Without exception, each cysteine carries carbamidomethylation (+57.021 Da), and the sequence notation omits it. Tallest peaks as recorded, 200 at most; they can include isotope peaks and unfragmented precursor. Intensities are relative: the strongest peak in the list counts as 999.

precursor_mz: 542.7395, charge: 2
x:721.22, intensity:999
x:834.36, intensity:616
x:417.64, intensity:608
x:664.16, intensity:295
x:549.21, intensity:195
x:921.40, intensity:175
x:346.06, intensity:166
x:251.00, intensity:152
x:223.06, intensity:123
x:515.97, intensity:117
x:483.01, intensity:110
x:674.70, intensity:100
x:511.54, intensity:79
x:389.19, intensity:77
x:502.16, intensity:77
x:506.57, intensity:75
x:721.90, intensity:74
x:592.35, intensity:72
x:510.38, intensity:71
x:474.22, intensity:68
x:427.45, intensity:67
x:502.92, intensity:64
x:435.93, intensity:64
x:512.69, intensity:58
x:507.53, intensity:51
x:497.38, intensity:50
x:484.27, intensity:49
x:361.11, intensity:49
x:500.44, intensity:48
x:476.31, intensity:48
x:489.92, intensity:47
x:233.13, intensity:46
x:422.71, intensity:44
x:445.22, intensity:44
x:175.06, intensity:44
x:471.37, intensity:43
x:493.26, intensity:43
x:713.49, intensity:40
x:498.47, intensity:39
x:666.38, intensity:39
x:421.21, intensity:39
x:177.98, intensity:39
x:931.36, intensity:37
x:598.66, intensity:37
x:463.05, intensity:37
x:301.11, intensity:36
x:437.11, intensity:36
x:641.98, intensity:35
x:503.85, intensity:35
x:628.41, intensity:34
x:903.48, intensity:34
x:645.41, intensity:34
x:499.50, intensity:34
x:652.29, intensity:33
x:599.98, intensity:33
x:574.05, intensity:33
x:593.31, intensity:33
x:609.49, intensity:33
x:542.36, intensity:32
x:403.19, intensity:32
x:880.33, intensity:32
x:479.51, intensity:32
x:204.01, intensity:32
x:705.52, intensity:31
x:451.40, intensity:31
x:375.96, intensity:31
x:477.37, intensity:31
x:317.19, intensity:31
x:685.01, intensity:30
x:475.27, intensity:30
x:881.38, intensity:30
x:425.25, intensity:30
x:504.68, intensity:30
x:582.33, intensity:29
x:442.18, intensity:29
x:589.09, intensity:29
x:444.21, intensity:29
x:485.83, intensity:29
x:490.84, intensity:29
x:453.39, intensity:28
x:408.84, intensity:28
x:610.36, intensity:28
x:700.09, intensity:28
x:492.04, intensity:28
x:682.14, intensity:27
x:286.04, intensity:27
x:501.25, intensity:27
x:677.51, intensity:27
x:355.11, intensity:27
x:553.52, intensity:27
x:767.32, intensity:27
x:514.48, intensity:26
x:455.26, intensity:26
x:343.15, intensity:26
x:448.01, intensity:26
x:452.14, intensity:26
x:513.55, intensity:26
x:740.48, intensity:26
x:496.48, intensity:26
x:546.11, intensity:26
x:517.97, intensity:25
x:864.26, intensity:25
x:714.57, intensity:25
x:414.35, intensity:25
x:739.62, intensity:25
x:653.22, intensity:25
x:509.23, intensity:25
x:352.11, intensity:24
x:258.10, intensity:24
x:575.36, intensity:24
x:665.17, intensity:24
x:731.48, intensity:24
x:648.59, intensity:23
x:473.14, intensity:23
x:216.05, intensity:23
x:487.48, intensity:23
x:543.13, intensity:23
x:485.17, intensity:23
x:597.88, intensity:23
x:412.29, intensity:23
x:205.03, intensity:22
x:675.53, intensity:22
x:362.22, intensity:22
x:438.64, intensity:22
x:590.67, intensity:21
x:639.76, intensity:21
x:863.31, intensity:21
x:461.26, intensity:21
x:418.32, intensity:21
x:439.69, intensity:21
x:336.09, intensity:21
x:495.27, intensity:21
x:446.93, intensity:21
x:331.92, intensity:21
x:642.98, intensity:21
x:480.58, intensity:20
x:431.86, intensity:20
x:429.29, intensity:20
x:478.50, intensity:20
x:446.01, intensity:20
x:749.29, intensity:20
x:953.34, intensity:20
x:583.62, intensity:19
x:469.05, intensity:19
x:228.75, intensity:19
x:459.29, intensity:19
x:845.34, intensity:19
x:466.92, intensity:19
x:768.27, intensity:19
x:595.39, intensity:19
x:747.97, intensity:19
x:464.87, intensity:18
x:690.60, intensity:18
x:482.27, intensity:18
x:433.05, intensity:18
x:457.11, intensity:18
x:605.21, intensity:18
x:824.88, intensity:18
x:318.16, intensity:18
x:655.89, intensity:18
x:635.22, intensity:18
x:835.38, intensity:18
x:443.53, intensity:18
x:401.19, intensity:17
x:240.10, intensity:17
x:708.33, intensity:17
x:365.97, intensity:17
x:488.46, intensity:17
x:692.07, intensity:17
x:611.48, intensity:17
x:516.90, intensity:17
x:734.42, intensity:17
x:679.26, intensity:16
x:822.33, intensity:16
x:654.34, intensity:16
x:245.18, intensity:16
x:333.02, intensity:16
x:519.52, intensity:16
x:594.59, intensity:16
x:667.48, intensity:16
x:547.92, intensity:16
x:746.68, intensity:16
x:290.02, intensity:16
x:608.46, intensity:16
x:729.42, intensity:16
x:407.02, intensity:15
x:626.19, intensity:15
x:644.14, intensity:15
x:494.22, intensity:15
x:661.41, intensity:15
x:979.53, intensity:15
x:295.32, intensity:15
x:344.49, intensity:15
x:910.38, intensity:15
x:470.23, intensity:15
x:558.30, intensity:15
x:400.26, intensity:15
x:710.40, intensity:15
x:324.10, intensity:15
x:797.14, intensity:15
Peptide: YSLGDCS[+27.9949]VR
Chance of being right: 85%
Modifications: formylation on S7 | Matched intensity: 40% | Cleavages seen: 7 of 8 | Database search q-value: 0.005 | Measured neutral mass: 1083.464 Da | Residues whose order the peaks leave open: S7-V8
Peak annotations:
mz,ion
721.22,y6
834.36,y7
417.64,y7²⁺
664.16,y5
549.21,y4
921.40,y8
346.06,b3-H2O
251.00,b2
223.06,a2
389.19,y3
175.06,y1
421.21,b4
403.19,b4-H2O
665.17,y5+i
835.38,y7+i

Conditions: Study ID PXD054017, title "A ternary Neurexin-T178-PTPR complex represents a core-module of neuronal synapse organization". Organisms in this study: Mus musculus and Rattus norvegicus. Conditions of this sample: material: brain membrane fraction; treatment: affinity purification with anti-GBRA1; method: Orbitrap Elite, CID top10. Enzymatic digestion was performed using trypsin. Low-resolution MS/MS; allow 0.5 m/z on fragment masses.